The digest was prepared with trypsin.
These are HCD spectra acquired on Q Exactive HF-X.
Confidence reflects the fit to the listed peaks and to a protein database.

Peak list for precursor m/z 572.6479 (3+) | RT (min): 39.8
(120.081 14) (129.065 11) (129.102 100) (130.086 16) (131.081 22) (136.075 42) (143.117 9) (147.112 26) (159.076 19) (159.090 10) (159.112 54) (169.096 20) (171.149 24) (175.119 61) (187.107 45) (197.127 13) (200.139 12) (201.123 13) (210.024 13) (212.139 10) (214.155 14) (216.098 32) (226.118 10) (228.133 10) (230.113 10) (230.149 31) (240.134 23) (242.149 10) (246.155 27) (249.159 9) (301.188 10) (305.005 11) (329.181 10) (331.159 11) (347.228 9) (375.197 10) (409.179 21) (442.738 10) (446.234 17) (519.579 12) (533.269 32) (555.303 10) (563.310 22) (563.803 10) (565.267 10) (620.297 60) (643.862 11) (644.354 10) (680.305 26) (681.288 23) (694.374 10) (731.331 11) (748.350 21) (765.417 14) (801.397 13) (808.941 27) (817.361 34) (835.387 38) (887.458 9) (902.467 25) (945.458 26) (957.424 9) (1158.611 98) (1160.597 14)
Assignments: 175.119 -> y1 +R, 246.155 -> y2 +A, 375.197 -> y3 +E, 446.234 -> y4 +A, 533.269 -> y5 +S, 620.297 -> y6 +S, 748.350 -> y7 +Q, 835.387 -> y8 +S, 1158.611 -> y11 +PLL, 643.862 -> y12(2+) +K, 694.374 -> y13(2+) +T, 765.417 -> y15(2+) +AA, 808.941 -> y16(2+) +S, 187.107 -> b2 +VS, 329.181 -> b4 +AA, 731.331 -> y7-17, 169.096 -> b2-18, 240.134 -> b3-18, 159.112 -> a2, 230.149 -> a3, 301.188 -> a4, 131.081 -> int. SA-28, 159.076 -> int. SA, 201.123 -> int. LS, 216.098 -> int. SQ, 230.113 -> int. SAA, 331.159 -> int. SAAT
Interpretation: VSAATKPLLSQSSAEAR, 99%
Modified residues: none
Molecular formula: C72H126N22O26
Calculated mass: 1714.9214 Da
Precursor error: +0.3 ppm
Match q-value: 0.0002
Order taken from the database: P7-L9